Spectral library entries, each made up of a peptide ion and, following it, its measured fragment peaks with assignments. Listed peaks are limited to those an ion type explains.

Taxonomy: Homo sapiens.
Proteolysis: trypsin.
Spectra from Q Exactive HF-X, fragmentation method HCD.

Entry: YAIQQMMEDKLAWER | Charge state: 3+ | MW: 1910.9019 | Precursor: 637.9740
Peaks
136.075   100% Y immonium
207.112   47% a2
774.352   43% y12-NH3²⁺
235.107   43% b2
175.119   26% y1
710.322   20% y11-NH3²⁺
561.279   19% y4
773.859   18% y12-H2O²⁺
242.149   17% internal IQ
839.407   16% y13²⁺
782.860   13% y12²⁺
1177.570   13% y9
674.366   13% y5
718.835   13% y11²⁺
917.477   11% y7
490.238   11% y3
874.923   11% y14²⁺
709.830   10% y11-H2O²⁺
1308.611   10% y10
802.452   10% y6
1046.534   9% y8
654.807   9% y10²⁺
159.092   7% W immonium
257.123   6% internal QQ
Match confidence: near certain